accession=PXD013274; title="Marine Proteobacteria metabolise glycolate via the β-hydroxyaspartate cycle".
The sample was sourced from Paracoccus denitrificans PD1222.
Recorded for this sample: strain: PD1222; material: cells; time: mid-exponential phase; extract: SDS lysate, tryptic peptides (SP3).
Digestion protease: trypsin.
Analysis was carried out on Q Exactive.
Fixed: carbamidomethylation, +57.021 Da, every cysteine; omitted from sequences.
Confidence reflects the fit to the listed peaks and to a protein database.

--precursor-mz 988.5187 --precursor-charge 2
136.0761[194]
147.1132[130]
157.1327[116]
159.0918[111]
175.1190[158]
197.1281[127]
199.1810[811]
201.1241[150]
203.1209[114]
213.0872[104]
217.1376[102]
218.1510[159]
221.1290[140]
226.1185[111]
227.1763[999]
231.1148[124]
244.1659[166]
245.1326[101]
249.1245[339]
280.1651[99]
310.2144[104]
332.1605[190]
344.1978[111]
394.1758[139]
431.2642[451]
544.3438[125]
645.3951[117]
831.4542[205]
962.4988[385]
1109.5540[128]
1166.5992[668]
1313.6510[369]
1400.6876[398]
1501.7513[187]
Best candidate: LIFTTSFGFMDATINVAK - 99%
PTMs: none; Formula: C92H142N20O26S; Monoisotopic mass: 1975.0125 Da; Precursor mass error: +5.2 ppm; Bond coverage: 13 of 17; Protein's organism: Paracoccus denitrificans; Precursor neutral mass: 1975.023 Da; Order not fixed by the main ion series: F3-T4, D11-A12, N15-V16
Identified fragments: 147.1132 is y1, 199.1810 is a2, 201.1241 is y2-NH3, 218.1510 is y2, 221.1290 is internal FT-CO, 227.1763 is b2, 231.1148 is internal FT-H2O, 249.1245 is internal FT, 431.2642 is y4, 544.3438 is y5, 645.3951 is y6, 831.4542 is y8, 962.4988 is y9, 1109.5540 is y10, 1166.5992 is y11, 1313.6510 is y12, 1400.6876 is y13, 1501.7513 is y14